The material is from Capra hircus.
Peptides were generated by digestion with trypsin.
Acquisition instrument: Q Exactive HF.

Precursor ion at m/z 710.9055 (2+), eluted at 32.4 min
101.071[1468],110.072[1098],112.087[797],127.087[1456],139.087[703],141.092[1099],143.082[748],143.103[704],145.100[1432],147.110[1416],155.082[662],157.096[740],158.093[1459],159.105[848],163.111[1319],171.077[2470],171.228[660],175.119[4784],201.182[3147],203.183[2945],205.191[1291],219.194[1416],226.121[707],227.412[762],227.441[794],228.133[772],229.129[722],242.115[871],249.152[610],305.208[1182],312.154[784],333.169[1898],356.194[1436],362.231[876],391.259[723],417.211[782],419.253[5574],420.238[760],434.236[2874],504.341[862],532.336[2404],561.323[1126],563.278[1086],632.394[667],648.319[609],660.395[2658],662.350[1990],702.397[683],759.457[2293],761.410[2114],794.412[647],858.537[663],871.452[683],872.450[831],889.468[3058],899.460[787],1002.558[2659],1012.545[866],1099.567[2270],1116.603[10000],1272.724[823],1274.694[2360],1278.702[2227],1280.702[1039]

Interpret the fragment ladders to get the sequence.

The 2+ precursor at m/z 710.9055 corresponds to a neutral mass of 1419.796 Da.

y series, read from the C-terminus, beginning at water plus a proton (19.018):
y1 175.119: +156.101 = R
y? 434.236: +259.117 = possibly C(+57.02) + V, or M + Q
y? 563.278: +129.042 = E
y? 662.350: +99.072 = V
y? 761.410: +99.060 = V
y? 889.468: +128.058 = Q
y? 1002.558: +113.090 = L/I
Gap from the last y ion to MH+: 418.25 = N with the terminal +304.21

Start at 1.007 (a proton) and follow the b series from the N-terminus:
b1 419.253: +418.246 = N with the terminal +304.21
b2 532.336: +113.083 = L/I
b3 660.395: +128.059 = Q
b4 759.457: +99.062 = V
b5 858.537: +99.080 = V

Combined: [iTRAQ8plex]-NLQVVE{259.117}R. These steps give only the mass of each gap. Read L as L or I.

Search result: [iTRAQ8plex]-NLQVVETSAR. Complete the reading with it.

TSA weighs 259.117, for the gap of 259.117.
Its calculated mass is 1419.799 Da, and the precursor gives 1419.796.

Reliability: near certain
Fragment annotation:
immonium Q 101.071
immonium R-NH3 112.087
y1-NH3 158.093
y1 175.119
y2-NH3 229.129
a1 391.259
y4-NH3 417.211
b1 419.253
y4 434.236
a2 504.341
b2 532.336
y5 563.278
a3 632.394
b3 660.395
y6 662.350
precursor-NH3++ 702.397
b4 759.457
y7 761.410
b5 858.537
y8-H2O 871.452
y8-NH3 872.450
y8 889.468
y9 1002.558